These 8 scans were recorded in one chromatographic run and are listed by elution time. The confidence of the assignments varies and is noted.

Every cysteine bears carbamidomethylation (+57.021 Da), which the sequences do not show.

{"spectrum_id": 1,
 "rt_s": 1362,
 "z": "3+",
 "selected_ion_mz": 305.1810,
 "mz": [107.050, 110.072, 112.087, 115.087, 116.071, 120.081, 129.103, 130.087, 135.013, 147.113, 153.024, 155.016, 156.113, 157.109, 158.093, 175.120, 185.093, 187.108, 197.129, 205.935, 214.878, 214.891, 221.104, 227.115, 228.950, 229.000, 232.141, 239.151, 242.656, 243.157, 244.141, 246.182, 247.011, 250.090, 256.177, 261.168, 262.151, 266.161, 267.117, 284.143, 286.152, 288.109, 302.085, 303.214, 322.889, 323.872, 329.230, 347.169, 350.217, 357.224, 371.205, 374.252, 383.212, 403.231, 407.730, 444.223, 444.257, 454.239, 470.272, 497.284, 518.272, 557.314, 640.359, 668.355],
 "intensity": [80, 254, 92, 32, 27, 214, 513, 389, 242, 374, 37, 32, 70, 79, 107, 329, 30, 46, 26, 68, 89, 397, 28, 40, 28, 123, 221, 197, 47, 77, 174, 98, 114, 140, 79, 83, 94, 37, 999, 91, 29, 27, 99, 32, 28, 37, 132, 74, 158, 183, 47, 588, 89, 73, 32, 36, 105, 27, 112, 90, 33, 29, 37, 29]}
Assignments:
129.103 → b2++
130.087 → y1-NH3
147.113 → y1
246.182 → y2
286.152 → b5++
640.359 → a6
668.355 → b6
Assignment: KKGPCPVK
Assignment confidence: 0.20
Next best: ERERPVK (confidence 0.10); something unlisted (confidence 0.70)

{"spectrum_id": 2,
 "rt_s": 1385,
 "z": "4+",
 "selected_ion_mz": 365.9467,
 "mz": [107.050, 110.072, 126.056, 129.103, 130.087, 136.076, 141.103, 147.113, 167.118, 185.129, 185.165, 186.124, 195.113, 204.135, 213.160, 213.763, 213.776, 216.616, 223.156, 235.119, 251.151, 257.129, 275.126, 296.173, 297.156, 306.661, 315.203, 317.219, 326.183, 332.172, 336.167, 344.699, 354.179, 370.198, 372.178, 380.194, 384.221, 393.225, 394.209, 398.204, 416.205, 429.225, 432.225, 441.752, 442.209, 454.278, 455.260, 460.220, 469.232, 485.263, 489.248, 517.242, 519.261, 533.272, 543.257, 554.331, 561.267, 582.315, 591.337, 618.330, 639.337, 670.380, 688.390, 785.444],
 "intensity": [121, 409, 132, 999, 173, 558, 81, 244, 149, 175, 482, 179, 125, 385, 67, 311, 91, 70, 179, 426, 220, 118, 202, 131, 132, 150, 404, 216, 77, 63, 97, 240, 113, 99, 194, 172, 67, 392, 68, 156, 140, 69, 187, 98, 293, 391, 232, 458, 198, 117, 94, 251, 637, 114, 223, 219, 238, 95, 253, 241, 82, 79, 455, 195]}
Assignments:
110.072 → Imm-H
129.103 → y1-H2O
130.087 → y1-NH3
136.076 → Imm-Y
147.113 → y1
186.124 → y2-H2O
204.135 → y2
296.173 → y5++
297.156 → b3-H2O
317.219 → y3
332.172 → int(PPH)
344.699 → y6++
372.178 → int(PHH)
393.225 → y7++
429.225 → int(PPPH)
441.752 → y8++
454.278 → y4
460.220 → b4-H2O
469.232 → int(PPHH)
485.263 → int(PHHI)
561.267 → b5-H2O
582.315 → int(PPHHI)
591.337 → y5
639.337 → int(PPHHIG)
688.390 → y6
785.444 → y7
Assignment: EGKYTPPPHHIGK
Assignment confidence: 0.99
Next best: none close
Monoisotopic mass: 1459.7572 Da | Source protein: NADH dehydrogenase [ubiquinone] iron-sulfur protein 5 (NDUFS5, O43920)

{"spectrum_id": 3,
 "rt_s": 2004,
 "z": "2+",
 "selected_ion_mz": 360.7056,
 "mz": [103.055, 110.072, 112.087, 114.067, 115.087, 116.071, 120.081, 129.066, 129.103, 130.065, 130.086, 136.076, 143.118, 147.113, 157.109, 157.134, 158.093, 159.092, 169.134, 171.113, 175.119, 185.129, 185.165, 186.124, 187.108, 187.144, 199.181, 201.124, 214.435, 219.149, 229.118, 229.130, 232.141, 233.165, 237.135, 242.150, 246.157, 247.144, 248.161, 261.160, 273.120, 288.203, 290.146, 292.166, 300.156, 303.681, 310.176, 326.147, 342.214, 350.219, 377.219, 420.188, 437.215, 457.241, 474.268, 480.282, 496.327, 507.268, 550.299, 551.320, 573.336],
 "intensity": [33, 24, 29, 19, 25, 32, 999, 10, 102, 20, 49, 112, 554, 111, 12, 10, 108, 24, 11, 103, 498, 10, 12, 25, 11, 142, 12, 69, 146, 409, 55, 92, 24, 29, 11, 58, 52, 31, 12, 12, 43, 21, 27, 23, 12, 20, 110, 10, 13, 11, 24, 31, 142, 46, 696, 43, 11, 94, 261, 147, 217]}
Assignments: no ion series assigned
Assignment: no confident match

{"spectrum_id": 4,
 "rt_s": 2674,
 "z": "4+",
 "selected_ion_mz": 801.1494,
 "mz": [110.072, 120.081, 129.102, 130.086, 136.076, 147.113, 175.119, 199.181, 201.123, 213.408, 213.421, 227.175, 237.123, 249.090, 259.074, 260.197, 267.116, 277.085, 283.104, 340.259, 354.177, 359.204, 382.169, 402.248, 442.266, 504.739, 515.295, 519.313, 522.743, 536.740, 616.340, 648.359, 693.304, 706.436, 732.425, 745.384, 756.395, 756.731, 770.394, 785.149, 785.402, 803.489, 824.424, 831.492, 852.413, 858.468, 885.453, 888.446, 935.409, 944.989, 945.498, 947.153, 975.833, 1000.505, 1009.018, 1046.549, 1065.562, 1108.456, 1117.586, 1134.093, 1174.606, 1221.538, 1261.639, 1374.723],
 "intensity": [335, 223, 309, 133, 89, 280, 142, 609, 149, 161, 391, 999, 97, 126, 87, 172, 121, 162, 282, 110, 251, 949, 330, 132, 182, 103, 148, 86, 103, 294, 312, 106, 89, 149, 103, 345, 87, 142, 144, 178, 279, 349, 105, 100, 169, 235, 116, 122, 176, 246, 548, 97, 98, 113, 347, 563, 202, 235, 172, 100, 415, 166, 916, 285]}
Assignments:
110.072 → Imm-H
129.102 → y1-H2O
130.086 → y1-NH3
147.113 → y1
201.123 → y4-NH3++
249.090 → a2
259.074 → b2-H2O
260.197 → y2
277.085 → b2
519.313 → y5
536.740 → b10++
648.359 → y6
756.395 → y20+++
756.731 → y20+++ 13C
785.149 → p-CH4SO++++
785.402 → p-CH4SO++++ 13C
888.446 → y16++
935.409 → b9
944.989 → y17++
945.498 → y17++ 13C
975.833 → y27+++
1000.505 → y18-NH3++
1009.018 → y18++
1065.562 → y19++
1134.093 → y20++
Assignment: M(+15.99)ESGKEASVHIQLEGRPSILEMDETSALK
Assignment confidence: 0.90
Next best: none close
Monoisotopic mass: 3200.5693 Da | Source protein: Integrin alpha-4 (ITGA4, P13612)

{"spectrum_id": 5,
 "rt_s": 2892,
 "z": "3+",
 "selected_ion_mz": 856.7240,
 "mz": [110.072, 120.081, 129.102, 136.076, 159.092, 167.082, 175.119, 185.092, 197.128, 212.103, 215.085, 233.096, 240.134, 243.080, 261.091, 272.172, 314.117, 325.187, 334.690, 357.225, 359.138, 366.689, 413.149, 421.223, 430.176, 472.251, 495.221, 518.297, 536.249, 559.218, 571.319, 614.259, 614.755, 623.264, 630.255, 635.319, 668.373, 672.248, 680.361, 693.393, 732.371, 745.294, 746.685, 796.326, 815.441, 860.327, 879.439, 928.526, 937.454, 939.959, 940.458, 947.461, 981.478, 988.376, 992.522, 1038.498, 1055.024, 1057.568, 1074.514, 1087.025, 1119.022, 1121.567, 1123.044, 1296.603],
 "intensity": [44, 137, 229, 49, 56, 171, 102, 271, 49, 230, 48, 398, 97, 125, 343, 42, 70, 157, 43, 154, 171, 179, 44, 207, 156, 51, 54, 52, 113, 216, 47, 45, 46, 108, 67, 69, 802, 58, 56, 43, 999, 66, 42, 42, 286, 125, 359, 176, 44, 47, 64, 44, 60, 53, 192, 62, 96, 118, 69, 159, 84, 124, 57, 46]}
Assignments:
120.081 → Imm-F
159.092 → Imm-W
175.119 → y1
197.128 → int(PV)
212.103 → int(PN)
233.096 → a2
243.080 → b2-H2O
261.091 → b2
314.117 → b3-H2O
334.690 → y6-CH4SO++
357.225 → y3-CH4SO
359.138 → int(PNM(+15.99))
366.689 → y6++
421.223 → y3
430.176 → int(WDQ)
472.251 → y4-CH4SO
518.297 → int(KELF)
536.249 → y4
559.218 → int(EWDQ)
571.319 → y5-CH4SO
635.319 → y5
668.373 → y6-CH4SO
672.248 → b6-H2O
680.361 → y11-H2O++
732.371 → y6
745.294 → int(PNM(+15.99)AEW)
815.441 → y7-CH4SO
879.439 → y7
928.526 → y8-CH4SO
939.959 → y15++
940.458 → y15++ 13C
992.522 → y8
1057.568 → y9-CH4SO
1087.025 → y18-CH4SO++
1119.022 → y18++
1121.567 → y9
Assignment: EMAPNM(+15.99)AEWDQKELFPVDVM(+15.99)R
Assignment confidence: 0.99
Next best: none close
Monoisotopic mass: 2567.1495 Da | Source protein: Isobutyryl-CoA dehydrogenase, mitochondrial (ACAD8, Q9UKU7)

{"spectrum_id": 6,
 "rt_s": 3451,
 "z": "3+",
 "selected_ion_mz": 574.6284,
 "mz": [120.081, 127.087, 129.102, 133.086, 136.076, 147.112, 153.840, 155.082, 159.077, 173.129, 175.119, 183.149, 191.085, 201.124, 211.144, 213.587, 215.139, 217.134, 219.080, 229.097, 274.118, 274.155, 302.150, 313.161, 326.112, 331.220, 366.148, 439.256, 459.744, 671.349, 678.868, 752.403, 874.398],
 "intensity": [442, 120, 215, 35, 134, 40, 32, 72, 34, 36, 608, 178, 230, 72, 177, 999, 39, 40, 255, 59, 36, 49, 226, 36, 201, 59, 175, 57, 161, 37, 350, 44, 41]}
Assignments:
120.081 → Imm-F
155.082 → b2-CH4SO
175.119 → y1
183.149 → int(PL-CO)
191.085 → a2
211.144 → int(PL)
219.080 → b2
302.150 → b3-CH4SO
331.220 → y2
366.148 → b3
439.256 → int(PLLD)
459.744 → y7++
678.868 → y11++
752.403 → y12++
Assignment: M(+15.99)AFPLLDMVDLERR
Assignment confidence: 0.90
Next best: none close
Monoisotopic mass: 1720.8640 Da | Source protein: Haloacid dehalogenase-like hydrolase domain-containing 5 (HDHD5, Q9BXW7)

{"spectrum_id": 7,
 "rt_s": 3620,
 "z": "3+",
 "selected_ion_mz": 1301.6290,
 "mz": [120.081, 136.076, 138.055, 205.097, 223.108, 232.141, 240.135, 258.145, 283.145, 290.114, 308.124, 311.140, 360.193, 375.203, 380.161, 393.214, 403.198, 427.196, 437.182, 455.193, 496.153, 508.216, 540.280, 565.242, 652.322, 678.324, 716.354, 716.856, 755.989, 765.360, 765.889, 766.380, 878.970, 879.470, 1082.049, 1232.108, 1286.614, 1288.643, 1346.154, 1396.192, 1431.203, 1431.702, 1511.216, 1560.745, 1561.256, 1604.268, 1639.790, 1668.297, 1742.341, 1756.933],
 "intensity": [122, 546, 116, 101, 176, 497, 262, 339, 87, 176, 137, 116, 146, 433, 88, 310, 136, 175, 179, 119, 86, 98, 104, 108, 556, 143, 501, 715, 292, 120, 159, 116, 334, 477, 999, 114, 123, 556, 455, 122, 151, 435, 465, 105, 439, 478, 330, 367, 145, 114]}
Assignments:
120.081 → Imm-F
136.076 → Imm-Y
205.097 → int(FG)
232.141 → y2
240.135 → b3-H2O
258.145 → b3
283.145 → int(YF-CO)
290.114 → int(GSY-H2O)
308.124 → int(GSY)
311.140 → int(YF)
403.198 → b4-H2O
455.193 → int(GSYF)
652.322 → y11++
678.324 → b7-H2O
716.354 → y13++
716.856 → y13++ 13C
765.360 → b8-H2O
765.889 → y14++
878.970 → y16++
879.470 → y16++ 13C
1082.049 → y20++
1232.108 → y23++
1286.614 → y11-NH3
1288.643 → y24++
1346.154 → y25++
1431.203 → y27++
1431.702 → y13
1511.216 → y28++
1560.745 → y29++
1604.268 → y30++
1639.790 → y31++
1668.297 → y32++
1756.933 → y16
Assignment: LGSYFGASVCAVDLNADGFSDLLVGAPMQSTIREEGR
Assignment confidence: 0.90
Next best: none close
Monoisotopic mass: 3901.8615 Da | Source protein: Integrin alpha-4 (ITGA4, P13612)

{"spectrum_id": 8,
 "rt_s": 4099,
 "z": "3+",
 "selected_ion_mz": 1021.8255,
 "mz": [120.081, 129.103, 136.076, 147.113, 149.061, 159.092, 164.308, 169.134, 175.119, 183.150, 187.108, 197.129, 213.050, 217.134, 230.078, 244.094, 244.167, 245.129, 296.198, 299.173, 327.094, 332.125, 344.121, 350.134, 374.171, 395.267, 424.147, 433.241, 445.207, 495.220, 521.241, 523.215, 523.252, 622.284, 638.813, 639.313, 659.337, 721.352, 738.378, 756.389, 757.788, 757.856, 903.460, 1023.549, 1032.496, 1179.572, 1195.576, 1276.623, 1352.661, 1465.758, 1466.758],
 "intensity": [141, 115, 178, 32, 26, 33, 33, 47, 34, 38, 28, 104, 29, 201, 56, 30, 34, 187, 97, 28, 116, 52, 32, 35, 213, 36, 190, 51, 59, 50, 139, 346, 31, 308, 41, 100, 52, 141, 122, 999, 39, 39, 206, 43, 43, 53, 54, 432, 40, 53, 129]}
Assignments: no ion series assigned
Assignment: no peptide assigned
Seems to contain ions of: DNNPVVVLENELMYGVPFEFPPEAQSK (3+, m/z 1021.50): y1 147.113, b2 230.078, b3 344.121, y4 433.241, b6 639.313, y6 659.337, b7 738.378, y7 756.389, y8 903.460, y9 1032.496, y10 1179.572, y11 1276.623

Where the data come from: Sample details: material: SDS-PAGE gel band of immunoprecipitate; treatment: immunoprecipitation with monoclonal antibody; extract: antibody pull-down, in-gel digest. Enzyme: trypsin. Fragmentation | HCD.